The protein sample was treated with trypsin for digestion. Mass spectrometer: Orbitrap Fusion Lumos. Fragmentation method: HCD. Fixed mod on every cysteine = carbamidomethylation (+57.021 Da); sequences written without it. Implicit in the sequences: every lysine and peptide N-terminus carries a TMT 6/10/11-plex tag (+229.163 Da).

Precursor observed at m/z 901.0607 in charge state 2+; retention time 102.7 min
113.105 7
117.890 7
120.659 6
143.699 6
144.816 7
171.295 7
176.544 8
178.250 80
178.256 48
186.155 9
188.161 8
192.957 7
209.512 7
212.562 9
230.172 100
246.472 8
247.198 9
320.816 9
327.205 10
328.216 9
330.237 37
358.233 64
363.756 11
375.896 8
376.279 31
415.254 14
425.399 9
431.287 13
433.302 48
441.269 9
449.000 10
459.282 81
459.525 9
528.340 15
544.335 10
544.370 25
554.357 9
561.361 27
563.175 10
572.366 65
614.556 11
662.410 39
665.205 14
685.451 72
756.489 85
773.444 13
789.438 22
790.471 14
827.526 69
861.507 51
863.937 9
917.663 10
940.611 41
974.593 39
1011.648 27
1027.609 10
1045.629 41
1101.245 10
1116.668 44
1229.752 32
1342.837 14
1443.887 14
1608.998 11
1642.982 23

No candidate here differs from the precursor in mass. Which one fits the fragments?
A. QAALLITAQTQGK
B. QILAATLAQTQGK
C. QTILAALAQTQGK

C. How many b and y ions match? 10 for A, 12 for B and 20 for C.

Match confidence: 0.99
Peak assignments: {"tag ion": 230.17, "internal AALA": 327.21, "a1+": 330.24, "b1+": 358.23, "y1+": 376.28, "a2+": 431.29, "y2+": 433.30, "b2-H2O+": 441.27, "b2+": 459.28, "y3-NH3+": 544.34, "a3+": 544.37, "b3-H2O+": 554.36, "y3+": 561.36, "b3+": 572.37, "y4+": 662.41, "b4+": 685.45, "b5+": 756.49, "y5-NH3+": 773.44, "y5+": 790.47, "b6+": 827.53, "y6+": 861.51, "b7+": 940.61, "y7+": 974.59, "b8+": 1011.65, "y8+": 1045.63, "y9+": 1116.67, "y10+": 1229.75, "y11+": 1342.84, "y12+": 1443.89}